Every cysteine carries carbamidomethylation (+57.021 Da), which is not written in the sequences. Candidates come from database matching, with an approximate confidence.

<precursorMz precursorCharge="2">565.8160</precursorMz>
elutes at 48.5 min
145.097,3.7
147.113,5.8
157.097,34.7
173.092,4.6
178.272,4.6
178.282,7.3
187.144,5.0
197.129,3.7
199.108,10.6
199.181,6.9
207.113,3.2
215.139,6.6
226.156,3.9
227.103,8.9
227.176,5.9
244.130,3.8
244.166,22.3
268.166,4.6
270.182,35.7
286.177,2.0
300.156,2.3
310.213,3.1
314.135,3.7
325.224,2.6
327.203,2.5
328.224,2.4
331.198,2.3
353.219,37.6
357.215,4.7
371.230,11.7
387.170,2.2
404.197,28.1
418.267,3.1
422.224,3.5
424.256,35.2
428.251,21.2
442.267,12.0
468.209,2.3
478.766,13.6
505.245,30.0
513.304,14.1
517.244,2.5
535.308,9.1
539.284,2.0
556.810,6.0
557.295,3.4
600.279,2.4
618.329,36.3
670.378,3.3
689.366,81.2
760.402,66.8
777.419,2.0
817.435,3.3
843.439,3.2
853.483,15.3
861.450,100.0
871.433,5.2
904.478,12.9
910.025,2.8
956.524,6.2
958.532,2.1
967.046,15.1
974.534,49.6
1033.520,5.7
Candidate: [Carbamyl]-ILTAALTCPK
Certainty: 90%
Mods: carbamylation on the N-terminus | Precursor mass error: +0.8 ppm | Cleavages seen: 9 of 9 | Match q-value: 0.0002 | Stretches of unproven order: none
What each peak is:
* 147.113 = y1 +K
* 244.166 = y2 +P
* 404.197 = y3 +C
* 505.245 = y4 +T
* 618.329 = y5 +L
* 689.366 = y6 +A
* 760.402 = y7 +A
* 861.450 = y8 +T
* 974.534 = y9 +L
* 157.097 = b1 +[Carbamyl]-I
* 270.182 = b2 +L
* 371.230 = b3 +T
* 442.267 = b4 +A
* 513.304 = b5 +A
* 226.156 = y2-H2O
* 387.170 = y3-NH3
* 843.439 = y8-H2O
* 422.224 = y8-H2O++
* 956.524 = y9-H2O
* 478.766 = y9-H2O++
* 353.219 = b3-H2O
* 424.256 = b4-H2O
* 556.810 = precursor-H2O++
* 145.097 = int TA-CO
* 173.092 = int TA
* 187.144 = int LT-CO
* 197.129 = int LT-H2O
* 215.139 = int LT
* 244.130 = int TAA
* 268.166 = int LTA-H2O
* 286.177 = int LTA
* 357.215 = int LTAA

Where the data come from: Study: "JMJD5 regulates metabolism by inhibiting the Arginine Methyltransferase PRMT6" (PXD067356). Species in the dataset: Homo sapiens and Mus musculus. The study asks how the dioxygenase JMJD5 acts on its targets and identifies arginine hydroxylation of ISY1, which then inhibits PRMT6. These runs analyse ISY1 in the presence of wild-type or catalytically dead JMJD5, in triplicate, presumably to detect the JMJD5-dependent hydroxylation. Recorded for this sample: genotype: JMJD5 wild type. Protein digestion was performed with trypsin. These are HCD spectra acquired on Orbitrap Fusion Lumos.